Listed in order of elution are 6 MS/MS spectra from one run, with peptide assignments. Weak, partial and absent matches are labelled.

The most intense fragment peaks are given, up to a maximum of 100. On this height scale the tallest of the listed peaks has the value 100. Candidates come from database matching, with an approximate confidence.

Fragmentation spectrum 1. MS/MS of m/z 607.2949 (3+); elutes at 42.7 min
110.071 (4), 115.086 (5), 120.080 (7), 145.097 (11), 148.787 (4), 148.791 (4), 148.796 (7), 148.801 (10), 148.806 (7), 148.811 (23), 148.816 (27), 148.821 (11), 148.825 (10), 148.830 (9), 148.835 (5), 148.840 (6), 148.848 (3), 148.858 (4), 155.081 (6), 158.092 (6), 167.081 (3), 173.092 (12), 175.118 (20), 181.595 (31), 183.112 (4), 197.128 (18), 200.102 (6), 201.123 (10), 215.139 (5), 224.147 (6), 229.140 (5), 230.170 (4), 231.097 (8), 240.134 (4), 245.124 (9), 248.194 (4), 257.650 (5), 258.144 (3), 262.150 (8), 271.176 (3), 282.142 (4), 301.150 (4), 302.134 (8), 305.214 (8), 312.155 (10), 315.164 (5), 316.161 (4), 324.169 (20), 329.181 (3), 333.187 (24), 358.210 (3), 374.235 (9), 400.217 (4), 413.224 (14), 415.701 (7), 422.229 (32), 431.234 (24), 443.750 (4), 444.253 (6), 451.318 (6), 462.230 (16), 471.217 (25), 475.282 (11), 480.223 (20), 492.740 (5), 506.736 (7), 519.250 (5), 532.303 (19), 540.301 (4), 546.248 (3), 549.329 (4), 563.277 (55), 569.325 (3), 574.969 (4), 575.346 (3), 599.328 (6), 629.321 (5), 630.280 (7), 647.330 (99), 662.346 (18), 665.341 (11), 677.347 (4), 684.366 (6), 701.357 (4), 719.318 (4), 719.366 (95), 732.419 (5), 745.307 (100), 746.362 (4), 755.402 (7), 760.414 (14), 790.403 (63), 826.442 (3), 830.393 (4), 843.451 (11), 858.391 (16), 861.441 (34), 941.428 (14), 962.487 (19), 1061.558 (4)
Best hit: [TMTpro]-S[Phospho]TGDITAAGVTEASR [0.75]; else [TMTpro]-ST[Phospho]GDITAAGVTEASR [0.20]
The doubt is over which residue is modified.
Annotated peaks for the leading candidate: 145.097 [internal-TA-CO]; 155.081 [internal-TA-H2O]; 158.092 [y1-NH3]; 173.092 [internal-TA]; 175.118 [y1]; 183.112 [internal-VT-H2O]; 197.128 [internal-IT-H2O]; 200.102 [internal-AAG]; 201.123 [internal-VT]; 215.139 [internal-IT]; 231.097 [internal-TE]; 240.134 [internal-GVT-H2O]; 245.124 [y2-NH3]; 258.144 [internal-GVT]; 262.150 [y2]; 282.142 [y5++]; 301.150 [internal-TAAG]; 302.134 [internal-TEA]; 305.214 [cleaved tag]; 316.161 [y3-NH3]; 329.181 [internal-AGVT]; 333.187 [y3]; 462.230 [y4]; 475.282 [b2-H3PO4]; 532.303 [b3-H3PO4]; 546.248 [y5-NH3]; 563.277 [y5]; 630.280 [b3]; 647.330 [b4-H3PO4]; 662.346 [y6]; 701.357 [y7-H2O]; 719.366 [y7]; 745.307 [b4]; 760.414 [b5-H3PO4]; 790.403 [y8]; 830.393 [a5]; 858.391 [b5]; 861.441 [y9]; 941.428 [b6-H2O]; 962.487 [y10]

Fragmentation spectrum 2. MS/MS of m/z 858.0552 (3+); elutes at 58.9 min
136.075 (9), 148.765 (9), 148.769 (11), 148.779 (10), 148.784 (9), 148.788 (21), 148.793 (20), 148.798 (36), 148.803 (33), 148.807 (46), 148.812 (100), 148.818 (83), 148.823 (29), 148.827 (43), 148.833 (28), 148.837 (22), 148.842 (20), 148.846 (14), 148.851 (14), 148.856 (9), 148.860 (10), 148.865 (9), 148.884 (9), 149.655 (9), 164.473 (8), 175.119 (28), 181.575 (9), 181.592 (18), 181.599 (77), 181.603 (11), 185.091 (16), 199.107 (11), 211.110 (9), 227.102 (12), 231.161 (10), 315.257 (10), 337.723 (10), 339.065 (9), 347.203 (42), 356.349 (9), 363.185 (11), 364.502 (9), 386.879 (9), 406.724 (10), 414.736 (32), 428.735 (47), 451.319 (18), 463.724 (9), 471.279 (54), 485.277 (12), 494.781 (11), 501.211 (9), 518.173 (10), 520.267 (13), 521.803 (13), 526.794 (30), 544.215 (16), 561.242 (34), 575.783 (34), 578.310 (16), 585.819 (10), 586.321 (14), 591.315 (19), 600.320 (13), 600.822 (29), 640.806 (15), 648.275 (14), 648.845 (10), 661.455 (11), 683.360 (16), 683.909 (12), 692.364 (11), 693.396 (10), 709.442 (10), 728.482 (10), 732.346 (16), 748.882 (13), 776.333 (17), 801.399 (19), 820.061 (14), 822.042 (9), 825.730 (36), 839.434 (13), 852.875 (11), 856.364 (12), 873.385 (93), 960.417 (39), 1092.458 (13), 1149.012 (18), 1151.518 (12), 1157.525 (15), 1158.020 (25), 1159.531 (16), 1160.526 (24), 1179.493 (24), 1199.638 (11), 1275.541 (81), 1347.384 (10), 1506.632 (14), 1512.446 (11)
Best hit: [TMTpro]-RYS[Phospho]YLTEPSMSPQSPC[Carbamidomethyl]ER [0.99]
Chemical formula: C100[13C]7H168N27[15N]2O38PS2
Precursor mass error: -0.9 ppm
Backbone bonds with an ion: 8 of 17
Annotated peaks: 136.075 [imm(Y)]; 175.119 [y1]; 231.161 [b1++]; 347.203 [b3-H3PO4++]; 428.735 [b4-H3PO4++]; 485.277 [b5-H3PO4++]; 544.215 [y4-NH3]; 561.242 [y4]; 575.783 [b6-H2O++]; 600.320 [b7-H3PO4++]; 648.275 [y5]; 648.845 [b8-H3PO4++]; 692.364 [b9-H3PO4++]; 693.396 [b3-H3PO4]; 732.346 [b9-H2O++]; 776.333 [y6]; 801.399 [b11-H3PO4++]; 856.364 [y7-NH3]; 873.385 [y7]; 960.417 [y8]; 1199.638 [b7-H3PO4]; 1275.541 [y11]

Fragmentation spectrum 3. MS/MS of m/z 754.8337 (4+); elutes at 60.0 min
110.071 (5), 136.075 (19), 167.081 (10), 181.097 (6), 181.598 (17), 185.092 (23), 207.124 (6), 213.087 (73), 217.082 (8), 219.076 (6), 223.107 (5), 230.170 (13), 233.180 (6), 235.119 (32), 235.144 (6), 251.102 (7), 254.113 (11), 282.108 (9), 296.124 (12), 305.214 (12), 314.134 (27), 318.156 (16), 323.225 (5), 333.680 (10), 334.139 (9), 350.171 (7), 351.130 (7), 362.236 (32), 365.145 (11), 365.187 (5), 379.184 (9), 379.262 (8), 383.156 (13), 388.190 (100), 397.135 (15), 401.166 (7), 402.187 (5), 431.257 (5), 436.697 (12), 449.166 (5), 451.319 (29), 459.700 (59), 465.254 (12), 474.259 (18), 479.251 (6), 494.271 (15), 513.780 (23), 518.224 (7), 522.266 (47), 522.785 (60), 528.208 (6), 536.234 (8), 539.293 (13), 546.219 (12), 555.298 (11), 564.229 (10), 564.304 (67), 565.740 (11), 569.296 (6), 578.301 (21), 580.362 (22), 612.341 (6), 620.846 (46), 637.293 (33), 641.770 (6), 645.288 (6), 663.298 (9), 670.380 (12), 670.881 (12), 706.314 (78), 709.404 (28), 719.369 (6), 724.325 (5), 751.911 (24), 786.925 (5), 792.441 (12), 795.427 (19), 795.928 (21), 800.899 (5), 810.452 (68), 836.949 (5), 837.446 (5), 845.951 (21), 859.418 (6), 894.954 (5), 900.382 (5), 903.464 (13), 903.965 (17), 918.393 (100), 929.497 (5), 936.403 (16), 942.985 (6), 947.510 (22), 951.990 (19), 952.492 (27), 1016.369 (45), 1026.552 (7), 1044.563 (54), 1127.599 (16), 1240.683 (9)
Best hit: [TMTpro]-GC[Carbamidomethyl]DS[Phospho]PDPDTSYVLT[Phospho]PHTEEK[TMTpro] [0.99]
Chemical formula: C110[13C]14H194N26[15N]4O50P2S
Precursor mass error: -1.7 ppm
Backbone bonds with an ion: 12 of 19
Annotated peaks: 110.071 [imm(H)]; 136.075 [imm(Y)]; 185.092 [internal-PD-CO]; 207.124 [internal-PH-CO]; 213.087 [internal-PD]; 217.082 [internal-DT]; 223.107 [internal-SY-CO]; 235.119 [internal-PH]; 251.102 [internal-SY]; 296.124 [internal-PDT-H2O]; 305.214 [cleaved tag]; 314.134 [internal-PDT]; 350.171 [internal-SYV]; 362.236 [b1]; 401.166 [internal-PDTS]; 451.319 [y1]; 465.254 [y5-H2O++]; 474.259 [y5++]; 494.271 [a2]; 513.780 [y6-H2O++]; 522.266 [b2]; 522.785 [y6++]; 564.229 [internal-PDTSY]; 564.304 [y7-H3PO4++]; 580.362 [y2]; 620.846 [y8-H3PO4++]; 637.293 [b3]; 663.298 [internal-PDTSYV]; 670.380 [y9-H3PO4++]; 670.881 [y9-H3PO4++ M+1]; 706.314 [b4-H3PO4]; 709.404 [y3]; 719.369 [y9++]; 751.911 [y10-H3PO4++]; 792.441 [y4-H2O]; 795.427 [y11-H3PO4++]; 795.928 [y11-H3PO4++ M+1]; 800.899 [y10++]; 810.452 [y4]; 845.951 [y12-H3PO4++]; 903.464 [y13-H3PO4++]; 903.965 [y13-H3PO4++ M+1]; 918.393 [b6-H3PO4]; 929.497 [y5-H2O]; 947.510 [y5]; 951.990 [y14-H3PO4++]; 952.492 [y14-H3PO4++ M+1]; 1016.369 [b6]; 1026.552 [y6-H2O]; 1044.563 [y6]; 1127.599 [y7-H3PO4]; 1240.683 [y8-H3PO4]

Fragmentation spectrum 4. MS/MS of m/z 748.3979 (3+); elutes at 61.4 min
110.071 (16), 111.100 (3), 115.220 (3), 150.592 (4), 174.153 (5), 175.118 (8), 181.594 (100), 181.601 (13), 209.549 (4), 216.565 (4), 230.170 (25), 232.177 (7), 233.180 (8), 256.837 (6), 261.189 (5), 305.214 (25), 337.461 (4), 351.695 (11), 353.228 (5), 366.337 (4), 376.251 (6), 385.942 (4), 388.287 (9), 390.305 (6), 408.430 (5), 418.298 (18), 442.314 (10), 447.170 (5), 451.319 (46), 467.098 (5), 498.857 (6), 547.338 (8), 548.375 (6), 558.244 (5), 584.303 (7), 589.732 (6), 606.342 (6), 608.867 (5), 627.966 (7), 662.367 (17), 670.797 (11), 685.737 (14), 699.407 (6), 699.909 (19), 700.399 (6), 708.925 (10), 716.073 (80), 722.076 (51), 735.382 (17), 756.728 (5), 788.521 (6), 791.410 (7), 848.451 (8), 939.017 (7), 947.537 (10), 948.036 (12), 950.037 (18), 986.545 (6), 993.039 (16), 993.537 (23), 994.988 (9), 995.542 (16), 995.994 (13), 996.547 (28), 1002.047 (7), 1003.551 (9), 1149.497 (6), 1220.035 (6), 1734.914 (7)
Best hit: [TMTpro]-LEDEC[Carbamidomethyl]S[Phospho]ELK[TMTpro]K[TMTpro] [0.90]
Chemical formula: C75[13C]21H163N16[15N]6O33PS
Precursor mass error: -0.9 ppm
Backbone bonds with an ion: 7 of 9
Annotated peaks: 305.214 [cleaved tag]; 390.305 [a1]; 418.298 [b1]; 442.314 [y2++]; 451.319 [y1]; 498.857 [y3++]; 547.338 [b2]; 662.367 [b3]; 791.410 [b4]; 1149.497 [b7-H3PO4]

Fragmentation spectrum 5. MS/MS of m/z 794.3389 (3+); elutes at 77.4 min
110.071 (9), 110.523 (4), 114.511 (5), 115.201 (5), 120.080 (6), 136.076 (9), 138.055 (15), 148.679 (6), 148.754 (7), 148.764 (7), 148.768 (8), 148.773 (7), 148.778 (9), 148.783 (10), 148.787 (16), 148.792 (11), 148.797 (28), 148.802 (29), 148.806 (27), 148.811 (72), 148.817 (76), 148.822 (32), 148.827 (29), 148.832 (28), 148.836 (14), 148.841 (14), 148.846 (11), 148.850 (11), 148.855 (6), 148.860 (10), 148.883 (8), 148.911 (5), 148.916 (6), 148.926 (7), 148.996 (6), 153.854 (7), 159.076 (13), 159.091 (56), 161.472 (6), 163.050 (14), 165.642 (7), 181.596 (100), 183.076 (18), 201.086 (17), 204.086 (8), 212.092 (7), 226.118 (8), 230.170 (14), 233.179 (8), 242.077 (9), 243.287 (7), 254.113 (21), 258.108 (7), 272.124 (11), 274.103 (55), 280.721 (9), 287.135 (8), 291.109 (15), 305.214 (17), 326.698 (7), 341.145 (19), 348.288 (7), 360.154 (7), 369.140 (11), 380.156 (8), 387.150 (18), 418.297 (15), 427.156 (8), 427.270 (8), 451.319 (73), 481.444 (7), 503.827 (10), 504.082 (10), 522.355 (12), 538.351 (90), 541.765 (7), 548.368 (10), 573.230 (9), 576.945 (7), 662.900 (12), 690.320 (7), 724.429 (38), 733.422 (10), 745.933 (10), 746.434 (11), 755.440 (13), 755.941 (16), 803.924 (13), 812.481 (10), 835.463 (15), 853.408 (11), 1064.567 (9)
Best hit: [Acetyl]-ASADWGYGS[Phospho]ENGPDQWSK[TMTpro] [0.65]; else [Acetyl]-ASADWGY[Phospho]GSENGPDQWSK[TMTpro] [0.20]
The doubt is over which residue is modified.
Annotated peaks for the leading candidate: 136.076 [imm(Y)]; 159.091 [imm(W)]; 183.076 [b2-H2O]; 201.086 [b2]; 254.113 [b3-H2O]; 272.124 [b3]; 274.103 [internal-SAD]; 305.214 [cleaved tag]; 341.145 [internal-PDQ]; 369.140 [b4-H2O]; 387.150 [b4]; 451.319 [y1]; 538.351 [y2]; 573.230 [b5]; 724.429 [y3]; 835.463 [y4-NH3]; 1064.567 [y6]

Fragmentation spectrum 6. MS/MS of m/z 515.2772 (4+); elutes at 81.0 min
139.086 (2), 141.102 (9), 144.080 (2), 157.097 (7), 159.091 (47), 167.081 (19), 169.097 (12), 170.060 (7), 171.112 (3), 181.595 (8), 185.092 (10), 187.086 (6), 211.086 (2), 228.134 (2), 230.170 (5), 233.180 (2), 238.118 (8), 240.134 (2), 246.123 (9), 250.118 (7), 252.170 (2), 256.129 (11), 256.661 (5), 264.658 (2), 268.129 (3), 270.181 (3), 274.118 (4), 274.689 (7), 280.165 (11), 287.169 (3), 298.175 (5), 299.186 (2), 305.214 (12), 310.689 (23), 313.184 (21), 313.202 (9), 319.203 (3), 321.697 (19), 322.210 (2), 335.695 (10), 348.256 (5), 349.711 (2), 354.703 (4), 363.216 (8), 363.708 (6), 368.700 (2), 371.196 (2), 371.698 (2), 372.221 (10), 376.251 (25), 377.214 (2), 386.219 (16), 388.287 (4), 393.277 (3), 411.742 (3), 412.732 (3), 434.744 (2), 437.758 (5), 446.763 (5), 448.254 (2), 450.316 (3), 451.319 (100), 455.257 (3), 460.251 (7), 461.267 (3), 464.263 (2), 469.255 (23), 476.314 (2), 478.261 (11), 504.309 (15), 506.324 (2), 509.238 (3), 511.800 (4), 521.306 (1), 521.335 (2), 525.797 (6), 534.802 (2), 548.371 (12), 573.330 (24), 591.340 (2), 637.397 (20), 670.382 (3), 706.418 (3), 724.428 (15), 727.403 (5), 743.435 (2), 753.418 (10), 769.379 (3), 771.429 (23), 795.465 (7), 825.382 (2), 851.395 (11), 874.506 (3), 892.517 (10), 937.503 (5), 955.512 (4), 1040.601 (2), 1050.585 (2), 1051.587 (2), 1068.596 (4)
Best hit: [TMTpro]-AQS[Phospho]PTPSLPASWK[TMTpro] [0.98]
Chemical formula: C78[13C]14H147N18[15N]4O28P
Precursor mass error: -2.3 ppm
Backbone bonds with an ion: 7 of 12
Annotated peaks: 141.102 [internal-PA-CO]; 157.097 [internal-PS-CO]; 159.091 [imm(W)]; 167.081 [internal-PS-H2O]; 169.097 [internal-PA]; 185.092 [internal-PS]; 238.118 [internal-PAS-H2O]; 246.123 [internal-SW-CO]; 256.129 [internal-PAS]; 274.118 [internal-SW]; 280.165 [internal-PSL-H2O]; 298.175 [internal-PSL]; 305.214 [cleaved tag]; 310.689 [y2-NH3++]; 319.203 [y2++]; 348.256 [a1]; 376.251 [b1]; 437.758 [y5-H2O++]; 446.763 [y5++]; 451.319 [y1]; 476.314 [a2]; 504.309 [b2]; 573.330 [b3-H3PO4]; 637.397 [y2]; 670.382 [b4-H3PO4]; 706.418 [y3-H2O]; 724.428 [y3]; 769.379 [y11-NH3++]; 771.429 [b5-H3PO4]; 795.465 [y4]; 851.395 [b5-H2O]; 874.506 [y5-H2O]; 892.517 [y5]; 955.512 [b7-H3PO4]; 1068.596 [b8-H3PO4]

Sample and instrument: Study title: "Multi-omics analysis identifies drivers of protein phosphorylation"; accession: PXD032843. Source organism: Mus musculus. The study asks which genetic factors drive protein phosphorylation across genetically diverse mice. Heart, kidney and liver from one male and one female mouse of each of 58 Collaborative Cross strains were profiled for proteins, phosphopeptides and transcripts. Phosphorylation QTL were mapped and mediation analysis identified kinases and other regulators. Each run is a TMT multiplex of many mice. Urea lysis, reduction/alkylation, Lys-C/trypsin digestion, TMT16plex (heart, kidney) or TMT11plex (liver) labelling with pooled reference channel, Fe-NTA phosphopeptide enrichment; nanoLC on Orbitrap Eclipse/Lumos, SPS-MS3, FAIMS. The sample: strain: Collaborative Cross strains (mixed in multiplex); material: heart; treatment: fasted 6 hours; extract: Fe-NTA phosphopeptide enrichment; multiplexed samples: male and female mice of 58 Collaborative Cross strains plus pooled reference. Digest: trypsin. The fragmentation method was HCD.